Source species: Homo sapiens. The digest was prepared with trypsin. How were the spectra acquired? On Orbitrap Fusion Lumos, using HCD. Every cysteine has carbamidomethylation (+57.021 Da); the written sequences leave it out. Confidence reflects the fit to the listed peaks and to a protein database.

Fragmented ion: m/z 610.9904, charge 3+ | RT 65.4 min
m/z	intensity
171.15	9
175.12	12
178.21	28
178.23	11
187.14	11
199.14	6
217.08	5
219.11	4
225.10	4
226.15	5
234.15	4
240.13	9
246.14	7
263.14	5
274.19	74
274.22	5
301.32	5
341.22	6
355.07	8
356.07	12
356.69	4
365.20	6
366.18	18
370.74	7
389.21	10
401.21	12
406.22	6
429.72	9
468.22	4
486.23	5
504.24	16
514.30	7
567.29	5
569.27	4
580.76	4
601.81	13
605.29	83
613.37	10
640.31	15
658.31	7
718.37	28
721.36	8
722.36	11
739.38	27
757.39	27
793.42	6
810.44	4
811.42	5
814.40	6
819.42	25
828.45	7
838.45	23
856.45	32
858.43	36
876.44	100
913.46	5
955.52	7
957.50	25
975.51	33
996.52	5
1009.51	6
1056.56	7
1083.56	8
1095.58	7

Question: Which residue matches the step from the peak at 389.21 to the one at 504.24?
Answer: Peak-to-peak difference 115.03; matches aspartate (D), residue mass 115.03.

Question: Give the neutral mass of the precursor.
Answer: 1829.949 Da, the result of (m/z minus 1.00728) times 3.

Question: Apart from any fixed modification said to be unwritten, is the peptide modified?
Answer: Yes. To report: a diglycine remnant of ubiquitin on K3.

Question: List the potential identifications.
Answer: ENK[GG]TAVVVGTITDDVR (99%)

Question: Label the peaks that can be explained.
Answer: y1+ +R (175.12), y2+ +V (274.19), y3+ +D (389.21), y4+ +D (504.24), y5+ +T (605.29), y6+ +I (718.37), y7+ +T (819.42), y8+ +G (876.44), y9+ +V (975.51), b3+ +ENK[GG] (486.23), b5+ +TA (658.31), b6+ +V (757.39), b7+ +V (856.45), b8+ +V (955.52), y7-H2O++ (401.21), y8-H2O+ (858.43), y8-H2O++ (429.72), y9-H2O+ (957.50), b3-H2O+ (468.22), b4-H2O+ (569.27), b5-H2O+ (640.31), b6-H2O+ (739.38), b7-H2O+ (838.45), b10-H2O+ (1095.58), a7+ (828.45), internal VV-CO (171.15), internal VV (199.14), internal TD (217.08), internal K[GG]TAV (514.30)

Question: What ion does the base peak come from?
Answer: The peak at m/z 876.44 is assigned to y8+, which represents the last 8 residues (GTITDDVR), charge 1+.

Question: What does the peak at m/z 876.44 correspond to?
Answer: mz=876.44; ion=y8+; description=the last 8 residues (GTITDDVR), charge 1+

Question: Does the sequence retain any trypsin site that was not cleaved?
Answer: The peptide contains none.

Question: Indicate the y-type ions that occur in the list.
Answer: y1, y2, y3, y4, y5, y6, y7, y8 and y9.